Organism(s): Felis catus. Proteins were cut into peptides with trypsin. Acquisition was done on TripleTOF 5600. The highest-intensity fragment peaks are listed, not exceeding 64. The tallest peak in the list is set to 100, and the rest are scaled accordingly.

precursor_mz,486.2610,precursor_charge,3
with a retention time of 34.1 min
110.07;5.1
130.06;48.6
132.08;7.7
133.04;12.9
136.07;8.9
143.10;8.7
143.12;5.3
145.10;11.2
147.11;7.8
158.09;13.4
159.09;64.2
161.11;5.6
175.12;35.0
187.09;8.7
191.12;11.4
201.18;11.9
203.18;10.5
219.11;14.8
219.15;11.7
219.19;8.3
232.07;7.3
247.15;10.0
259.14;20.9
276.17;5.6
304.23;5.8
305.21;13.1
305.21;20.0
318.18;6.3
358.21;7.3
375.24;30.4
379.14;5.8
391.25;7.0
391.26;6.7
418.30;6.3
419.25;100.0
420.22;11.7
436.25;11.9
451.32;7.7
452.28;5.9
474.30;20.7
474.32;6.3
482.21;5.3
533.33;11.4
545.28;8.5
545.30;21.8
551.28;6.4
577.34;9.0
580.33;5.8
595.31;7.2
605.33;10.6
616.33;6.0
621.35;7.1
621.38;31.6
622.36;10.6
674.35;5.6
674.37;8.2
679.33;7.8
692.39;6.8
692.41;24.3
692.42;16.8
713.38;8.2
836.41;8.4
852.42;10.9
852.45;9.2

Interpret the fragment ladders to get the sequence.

From precursor m/z 486.2610 and charge 3+, the neutral mass comes to 1455.761 Da.

The y ions, taken from the C-terminus, build up from water plus a proton (19.018):
y1 175.12: +156.10 = R
y2 276.17: +101.05 = T
y3 375.24: +99.07 = V
y4 474.30: +99.06 = V
y5 621.38: +147.08 = F
y6 692.41: +71.03 = A
y7 852.45: +160.04 = C(+57.02)
From the last y ion to the whole peptide (MH+): 604.32 = a gap that fits H + Y, or N + W, after taking off the terminal +304.21 (order open)

Here is the b series, read from the N-terminus and starting from a proton (1.007):
b1 419.25: +418.24 = N with the terminal +304.21
b2 605.33: +186.08 = W
b4 836.41: +231.08 = a gap that fits A + C(+57.02) (order open)

The match is (+304.21)-NWC(+57.02)AFVVTR (calculated mass 1455.760 Da).

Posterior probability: 90%
Fragment matches:
133.04 immonium C(cam)
158.09 y1-NH3
159.09 immonium W
175.12 y1
191.12 int(AF-CO)
219.11 int(AF)
219.15 int(FV-CO)
232.07 int(C(+57.02)A)
247.15 int(FV)
259.14 y2-NH3
276.17 y2
305.21 intact tag
358.21 y3-NH3
375.24 y3
379.14 int(C(+57.02)AF)
391.26 a1
419.25 b1
474.30 y4
577.34 a2
605.33 b2
621.38 y5
692.41 y6
836.41 b4
852.45 y7